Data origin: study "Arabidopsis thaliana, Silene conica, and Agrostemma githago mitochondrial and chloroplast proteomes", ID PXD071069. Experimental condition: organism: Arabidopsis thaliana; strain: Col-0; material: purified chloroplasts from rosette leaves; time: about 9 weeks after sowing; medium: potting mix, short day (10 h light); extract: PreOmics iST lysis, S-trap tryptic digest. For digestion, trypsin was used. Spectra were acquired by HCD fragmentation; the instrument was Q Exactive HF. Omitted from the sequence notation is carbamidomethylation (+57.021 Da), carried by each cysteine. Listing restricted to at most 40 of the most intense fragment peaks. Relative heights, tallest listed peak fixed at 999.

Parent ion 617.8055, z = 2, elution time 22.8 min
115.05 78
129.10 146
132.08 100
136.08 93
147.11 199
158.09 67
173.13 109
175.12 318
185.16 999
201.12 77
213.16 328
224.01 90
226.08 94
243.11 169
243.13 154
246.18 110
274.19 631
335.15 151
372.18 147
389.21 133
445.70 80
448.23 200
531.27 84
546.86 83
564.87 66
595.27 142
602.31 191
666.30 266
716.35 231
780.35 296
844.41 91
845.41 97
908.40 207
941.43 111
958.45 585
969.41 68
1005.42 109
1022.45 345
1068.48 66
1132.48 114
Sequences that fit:
- LVNQNAM[Oxidation]LCR (confidence 99%)
Precursor mass error: +0.5 ppm
Share of listed intensity explained: 64%
Order not fixed by the main ion series: L1-V2
Matched peaks:
175.12	y1
335.15	y2
448.23	y3
595.27	y4
666.30	y5
780.35	y6
908.40	y7
1022.45	y8
213.16	b2
158.09	y1-NH3
531.27	y4-CH4SO
602.31	y5-CH4SO
716.35	y6-CH4SO
844.41	y7-CH4SO
958.45	y8-CH4SO
1005.42	y8-NH3
185.16	a2
243.11	internal NQ
845.41	y7-CH4SO isotope